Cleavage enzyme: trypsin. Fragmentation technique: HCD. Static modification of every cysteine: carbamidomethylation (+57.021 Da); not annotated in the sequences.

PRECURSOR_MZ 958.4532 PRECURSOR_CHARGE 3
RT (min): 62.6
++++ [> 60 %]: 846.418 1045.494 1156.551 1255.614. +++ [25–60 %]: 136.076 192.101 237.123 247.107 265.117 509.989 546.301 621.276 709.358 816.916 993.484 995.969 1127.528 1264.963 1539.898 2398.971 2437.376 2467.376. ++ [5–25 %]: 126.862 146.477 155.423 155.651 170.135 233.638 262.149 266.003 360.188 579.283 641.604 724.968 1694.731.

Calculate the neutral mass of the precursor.
The value is 2872.338 Da, the product of (m/z − 1.00728) and 3.

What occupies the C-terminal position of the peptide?
Residue: arginine (R).

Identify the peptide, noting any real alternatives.
YTLDQYVENDYTIVYFHYGLNSR
Conf.: confident

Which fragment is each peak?
* 136.076 = imm. Y
* 237.123 = a2
* 247.107 = b2-18
* 262.149 = y2
* 265.117 = b2
* 360.188 = b3-18
* 546.301 = y5
* 621.276 = b5
* 709.358 = y6
* 816.916 = y13(2+)
* 846.418 = y7
* 993.484 = y8
* 995.969 = y16(2+)
* 1045.494 = y17(2+)
* 1156.551 = y9
* 1255.614 = y10

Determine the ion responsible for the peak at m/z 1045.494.
What appears at m/z 1045.494 is y17(2+), namely the last 17 residues (VENDYTIVYFHYGLNSR), charge 2+.

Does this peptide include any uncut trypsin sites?
No site was missed.